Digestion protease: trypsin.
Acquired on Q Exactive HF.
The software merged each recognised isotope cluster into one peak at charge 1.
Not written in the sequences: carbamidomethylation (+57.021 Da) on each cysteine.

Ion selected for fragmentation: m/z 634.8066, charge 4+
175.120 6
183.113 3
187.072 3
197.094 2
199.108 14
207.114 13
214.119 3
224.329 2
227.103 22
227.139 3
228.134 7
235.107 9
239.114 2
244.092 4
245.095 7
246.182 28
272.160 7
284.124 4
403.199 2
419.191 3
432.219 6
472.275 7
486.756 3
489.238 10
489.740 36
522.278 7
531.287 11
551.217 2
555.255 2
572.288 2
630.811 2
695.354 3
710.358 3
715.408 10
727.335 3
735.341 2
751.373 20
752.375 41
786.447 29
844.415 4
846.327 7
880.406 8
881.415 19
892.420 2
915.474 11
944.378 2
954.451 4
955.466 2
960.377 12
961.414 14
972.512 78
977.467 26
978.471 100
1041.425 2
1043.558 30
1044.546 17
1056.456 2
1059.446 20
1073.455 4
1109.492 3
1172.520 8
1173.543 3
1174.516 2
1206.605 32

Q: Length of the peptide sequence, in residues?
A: A total of 24 residues.

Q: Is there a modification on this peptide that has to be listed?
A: No reportable modification.

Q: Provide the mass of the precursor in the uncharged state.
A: A neutral mass of 2535.197 Da follows from (m/z − 1.00728) × 4.

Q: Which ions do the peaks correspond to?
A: y2 +VK = 246.18, y4 +PE = 472.28, y6 +SR = 715.41, y7 +A = 786.45, y8 +E = 915.47, y9 +G = 972.51, y9^2 = 486.76, y10 +A = 1043.56, y10^2 = 522.28, y11 +Y = 1206.61, y14^2 +GGV = 710.36, y17^2 +SNY = 892.42, b3 +SAI = 272.16, b11 = 1174.52, y9-NH3 = 955.47, b7-H2O = 735.34, internal-GGV = 214.12

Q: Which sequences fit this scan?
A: SAINETHSNYGGVYAGEASRPEVK, probability 99%